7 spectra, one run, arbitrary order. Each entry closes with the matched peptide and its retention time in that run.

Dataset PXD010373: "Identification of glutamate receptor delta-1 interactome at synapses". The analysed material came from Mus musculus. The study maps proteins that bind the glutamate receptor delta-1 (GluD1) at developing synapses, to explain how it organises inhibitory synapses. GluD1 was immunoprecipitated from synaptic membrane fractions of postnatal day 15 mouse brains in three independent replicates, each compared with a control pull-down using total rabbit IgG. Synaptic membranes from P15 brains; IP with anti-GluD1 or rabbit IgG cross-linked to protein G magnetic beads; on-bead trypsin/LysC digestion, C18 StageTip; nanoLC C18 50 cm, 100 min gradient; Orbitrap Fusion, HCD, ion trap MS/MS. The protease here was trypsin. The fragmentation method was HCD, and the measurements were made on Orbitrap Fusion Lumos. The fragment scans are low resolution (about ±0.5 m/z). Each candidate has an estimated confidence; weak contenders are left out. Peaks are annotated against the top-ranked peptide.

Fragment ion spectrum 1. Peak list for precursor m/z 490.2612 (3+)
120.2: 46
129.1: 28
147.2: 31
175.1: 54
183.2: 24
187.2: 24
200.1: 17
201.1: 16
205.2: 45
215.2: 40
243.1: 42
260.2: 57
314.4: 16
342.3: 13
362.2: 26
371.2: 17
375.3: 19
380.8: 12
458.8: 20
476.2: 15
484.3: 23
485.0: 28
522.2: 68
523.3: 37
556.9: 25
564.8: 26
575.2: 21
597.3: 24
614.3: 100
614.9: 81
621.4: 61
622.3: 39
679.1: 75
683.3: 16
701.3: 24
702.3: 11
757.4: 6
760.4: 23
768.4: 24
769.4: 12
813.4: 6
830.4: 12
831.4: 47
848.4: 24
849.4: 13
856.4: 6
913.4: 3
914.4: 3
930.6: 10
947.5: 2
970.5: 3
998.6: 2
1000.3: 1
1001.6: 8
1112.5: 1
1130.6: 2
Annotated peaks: 120.2: imm. F | 129.1: y1-H2O | 147.2: y1 | 243.1: y2-NH3 | 260.2: y2 | 342.3: b6-H2O++ | 371.2: b3 | 375.3: y3 | 484.3: precursor-H2O+++ | 522.2: y4 | 597.3: y10-H2O++ or b5-NH3 | 614.3: b5 | 621.4: y5 | 683.3: b6-H2O | 701.3: b6 | 702.3: b6 M+1 | 768.4: y6 | 769.4: y6 M+1 | 830.4: b7-H2O | 848.4: b7 | 849.4: b7 M+1 | 947.5: b8 | 970.5: y8
Peptide call: KELQDSFVFDIK (99%)
tR = 61.2 min

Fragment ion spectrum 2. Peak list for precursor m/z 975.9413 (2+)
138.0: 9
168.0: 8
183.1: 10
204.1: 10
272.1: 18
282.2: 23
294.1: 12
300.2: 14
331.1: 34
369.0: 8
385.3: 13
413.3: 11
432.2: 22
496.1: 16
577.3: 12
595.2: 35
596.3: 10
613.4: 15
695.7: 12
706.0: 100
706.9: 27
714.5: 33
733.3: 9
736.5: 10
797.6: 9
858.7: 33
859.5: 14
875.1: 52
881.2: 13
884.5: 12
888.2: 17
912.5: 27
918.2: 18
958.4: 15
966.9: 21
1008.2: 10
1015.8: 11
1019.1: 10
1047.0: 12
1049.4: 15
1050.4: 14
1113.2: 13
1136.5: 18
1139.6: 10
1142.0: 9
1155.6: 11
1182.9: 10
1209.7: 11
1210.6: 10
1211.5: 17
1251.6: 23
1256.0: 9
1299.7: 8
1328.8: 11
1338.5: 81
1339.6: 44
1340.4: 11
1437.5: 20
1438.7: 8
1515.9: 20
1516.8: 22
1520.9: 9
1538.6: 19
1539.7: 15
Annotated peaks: 272.1: a3 | 300.2: b3 | 331.1: y3 | 432.2: y4 | 496.1: b5-H2O | 595.2: b6-H2O | 596.3: b6-H2O M+1 | 613.4: b6 | 875.1: y17++ | 966.9: precursor-H2O++ | 1049.4: y10 | 1136.5: y11 | 1251.6: y12 | 1338.5: y13 | 1339.6: y13 M+1 | 1437.5: y14 | 1438.7: y14 M+1 | 1538.6: y15 | 1539.7: y15 M+1
Peptide call: DSPITVSDSSESNEATPSK (99%)
tR = 38.5 min

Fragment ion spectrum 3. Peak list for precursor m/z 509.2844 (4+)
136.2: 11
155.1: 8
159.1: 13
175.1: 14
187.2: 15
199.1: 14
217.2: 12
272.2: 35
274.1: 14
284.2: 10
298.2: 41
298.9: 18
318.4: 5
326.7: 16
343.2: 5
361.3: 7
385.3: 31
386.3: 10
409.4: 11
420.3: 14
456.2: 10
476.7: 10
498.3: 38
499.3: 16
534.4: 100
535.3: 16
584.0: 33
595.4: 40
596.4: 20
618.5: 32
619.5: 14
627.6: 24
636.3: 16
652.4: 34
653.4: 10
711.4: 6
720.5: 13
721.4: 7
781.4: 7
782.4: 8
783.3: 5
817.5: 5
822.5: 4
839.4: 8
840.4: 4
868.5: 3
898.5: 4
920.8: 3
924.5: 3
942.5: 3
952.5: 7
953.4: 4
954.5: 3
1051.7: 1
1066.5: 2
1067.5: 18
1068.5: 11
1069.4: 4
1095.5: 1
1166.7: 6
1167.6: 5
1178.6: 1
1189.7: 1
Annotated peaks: 175.1: y1 | 272.2: y2 | 298.2: y5++ | 326.7: y6++ | 385.3: y3 | 386.3: y3 M+1 | 420.3: b7++ | 476.7: b8++ | 498.3: y4 | 499.3: y4 M+1 | 534.4: b9++ | 584.0: b10++ | 595.4: y5 | 596.4: y5 M+1 | 618.5: b11-H2O++ | 627.6: b11++ | 652.4: y6 | 653.4: y6 M+1 | 711.4: b13-H2O++ | 720.5: b13++ or y13-H2O++ | 781.4: y7 | 822.5: b7-NH3 | 839.4: b7 | 840.4: b7 M+1 | 868.5: y8 | 924.5: a8 | 952.5: b8 | 953.4: b8 M+1 | 1067.5: b9 | 1068.5: b9 M+1 | 1166.7: b10 | 1167.6: b10 M+1
Peptide call: LHRIGDFIDVSEGPLIPR (99%)
tR = 70.5 min

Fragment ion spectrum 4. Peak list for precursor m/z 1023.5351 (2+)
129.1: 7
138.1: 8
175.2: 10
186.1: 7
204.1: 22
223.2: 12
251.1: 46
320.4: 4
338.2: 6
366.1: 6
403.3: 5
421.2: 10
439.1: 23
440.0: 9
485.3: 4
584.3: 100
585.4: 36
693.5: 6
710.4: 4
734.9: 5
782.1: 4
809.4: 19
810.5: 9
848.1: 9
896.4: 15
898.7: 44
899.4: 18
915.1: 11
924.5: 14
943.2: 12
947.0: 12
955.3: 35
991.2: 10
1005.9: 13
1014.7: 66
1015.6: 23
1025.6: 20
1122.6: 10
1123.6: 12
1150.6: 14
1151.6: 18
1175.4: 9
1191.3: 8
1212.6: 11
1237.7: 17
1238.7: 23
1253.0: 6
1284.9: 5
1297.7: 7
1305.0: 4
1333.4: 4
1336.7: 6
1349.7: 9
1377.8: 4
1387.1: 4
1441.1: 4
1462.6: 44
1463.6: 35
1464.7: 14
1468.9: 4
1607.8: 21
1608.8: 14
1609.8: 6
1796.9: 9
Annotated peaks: 175.2: y1 | 223.2: a2 | 251.1: b2 | 338.2: b3 | 421.2: b4-H2O | 439.1: b4 | 440.0: b4 M+1 | 584.3: y5 | 585.4: y5 M+1 | 710.4: b7 | 809.4: b8 | 896.4: b9 | 898.7: y17++ | 924.5: y8 | 955.3: y18++ | 1014.7: precursor-H2O++ | 1122.6: b11 | 1150.6: y10 | 1237.7: y11 | 1336.7: y12 | 1462.6: b14 | 1463.6: b14 M+1 | 1607.8: y15 | 1608.8: y15 M+1
Peptide call: HLSTPSSVSPEPQDPAKLR (99%)
tR = 32.7 min

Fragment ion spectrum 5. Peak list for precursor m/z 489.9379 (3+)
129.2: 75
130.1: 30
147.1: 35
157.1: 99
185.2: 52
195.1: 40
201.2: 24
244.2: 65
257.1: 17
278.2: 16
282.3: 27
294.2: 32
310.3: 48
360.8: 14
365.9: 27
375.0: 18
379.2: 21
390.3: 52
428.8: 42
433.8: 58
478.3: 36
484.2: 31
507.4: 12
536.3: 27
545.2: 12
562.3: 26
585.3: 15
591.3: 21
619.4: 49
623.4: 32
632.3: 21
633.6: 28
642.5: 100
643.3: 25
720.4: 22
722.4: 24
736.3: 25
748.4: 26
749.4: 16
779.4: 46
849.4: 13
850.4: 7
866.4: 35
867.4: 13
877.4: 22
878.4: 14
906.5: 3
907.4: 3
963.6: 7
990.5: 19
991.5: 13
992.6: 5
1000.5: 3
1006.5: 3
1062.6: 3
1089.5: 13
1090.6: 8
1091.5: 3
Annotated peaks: 129.2: y1-H2O | 147.1: y1 | 157.1: a2 | 185.2: b2 | 278.2: y2 | 310.3: y6++ | 360.8: b7++ | 365.9: y7-H2O++ | 375.0: y7++ | 379.2: b4 | 428.8: y12+++ | 478.3: b5 | 484.2: precursor-H2O+++ | 536.3: y10-H2O++ | 562.3: y5 | 591.3: b6 | 619.4: y6 | 633.6: y12-H2O++ | 642.5: y12++ | 720.4: b7 | 748.4: y7 | 749.4: y7 M+1 | 849.4: b8 | 850.4: b8 M+1 | 877.4: y8 | 878.4: y8 M+1 | 906.5: b9 | 963.6: b10 | 990.5: y9 | 991.5: y9 M+1 | 1062.6: b11 | 1089.5: y10 | 1090.6: y10 M+1
Peptide call: AIGHVIEEGGVKMK (99%)
tR = 26.8 min

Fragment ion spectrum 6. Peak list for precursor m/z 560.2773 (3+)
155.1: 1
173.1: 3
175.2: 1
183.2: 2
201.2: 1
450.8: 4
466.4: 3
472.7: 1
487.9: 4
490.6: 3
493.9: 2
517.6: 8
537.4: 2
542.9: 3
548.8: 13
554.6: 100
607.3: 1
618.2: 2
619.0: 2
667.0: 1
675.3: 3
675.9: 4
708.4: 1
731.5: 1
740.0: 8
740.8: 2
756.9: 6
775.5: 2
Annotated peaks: 173.1: a2 | 450.8: y10+++ | 466.4: y3 | 490.6: y7++ | 493.9: y11+++ | 517.6: y12+++ | 675.3: y10++ | 740.0: y11++
Peptide call: EAENKQRLEDYQR (99%)
tR = 17.6 min

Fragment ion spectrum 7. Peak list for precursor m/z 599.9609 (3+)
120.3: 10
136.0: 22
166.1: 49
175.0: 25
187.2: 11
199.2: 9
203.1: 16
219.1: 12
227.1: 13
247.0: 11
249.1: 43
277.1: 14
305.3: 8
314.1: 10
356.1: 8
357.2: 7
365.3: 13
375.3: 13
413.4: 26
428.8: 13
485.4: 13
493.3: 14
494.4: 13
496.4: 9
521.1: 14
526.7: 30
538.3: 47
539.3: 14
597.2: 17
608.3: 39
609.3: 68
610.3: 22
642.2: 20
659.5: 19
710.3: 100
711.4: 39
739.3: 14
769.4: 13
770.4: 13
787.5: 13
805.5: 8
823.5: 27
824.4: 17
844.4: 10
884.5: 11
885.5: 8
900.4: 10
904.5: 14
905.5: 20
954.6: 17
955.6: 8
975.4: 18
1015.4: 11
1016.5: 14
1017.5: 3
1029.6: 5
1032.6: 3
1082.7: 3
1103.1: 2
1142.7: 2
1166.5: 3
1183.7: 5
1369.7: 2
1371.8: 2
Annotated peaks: 136.0: imm. Y | 175.0: y1 or a2 | 203.1: b2 | 305.3: y5++ | 375.3: y3 | 538.3: y4 | 539.3: y4 M+1 | 597.2: b6-H2O | 609.3: y5 | 610.3: y5 M+1 | 642.2: y11++ | 710.3: y6 | 711.4: y6 M+1 | 805.5: y7-H2O | 823.5: y7 | 824.4: y7 M+1 | 844.4: b8 | 954.6: y8 | 955.6: y8 M+1 | 975.4: b9 | 1082.7: y9 | 1166.5: y10-NH3 | 1183.7: y10 | 1369.7: y12
Peptide call: DSPESVTQMLTAYLSR (99%)
tR = 106.9 min